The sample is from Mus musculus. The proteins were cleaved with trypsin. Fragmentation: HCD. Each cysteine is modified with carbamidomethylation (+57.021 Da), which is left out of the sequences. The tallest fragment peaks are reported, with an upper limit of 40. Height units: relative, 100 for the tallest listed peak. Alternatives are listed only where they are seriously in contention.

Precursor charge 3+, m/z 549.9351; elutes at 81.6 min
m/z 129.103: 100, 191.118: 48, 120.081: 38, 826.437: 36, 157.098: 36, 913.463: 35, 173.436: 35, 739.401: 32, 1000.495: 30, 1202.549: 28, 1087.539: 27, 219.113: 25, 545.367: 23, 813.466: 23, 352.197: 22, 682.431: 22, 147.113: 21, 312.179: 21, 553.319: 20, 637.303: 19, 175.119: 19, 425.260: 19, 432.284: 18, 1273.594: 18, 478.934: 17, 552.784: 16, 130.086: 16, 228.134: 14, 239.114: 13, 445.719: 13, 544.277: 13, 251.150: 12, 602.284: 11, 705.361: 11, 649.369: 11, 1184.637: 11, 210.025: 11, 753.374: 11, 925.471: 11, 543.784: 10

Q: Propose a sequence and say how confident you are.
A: GVAFADSSSSWQLHR (prob. 99%)

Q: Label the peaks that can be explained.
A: 175.119 (y1), 312.179 (y2), 425.260 (y3), 553.319 (y4), 739.401 (y5), 826.437 (y6), 913.463 (y7), 1000.495 (y8), 1087.539 (y9), 544.277 (y9 2+), 1202.549 (y10), 1273.594 (y11), 637.303 (y11 2+), 157.098 (b2), 228.134 (b3), 129.103 (a2), 191.118 (internal-AF-CO), 219.113 (internal-AF), 251.150 (internal-LH), 120.081 (imm(F))

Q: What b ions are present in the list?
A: b2 and b3.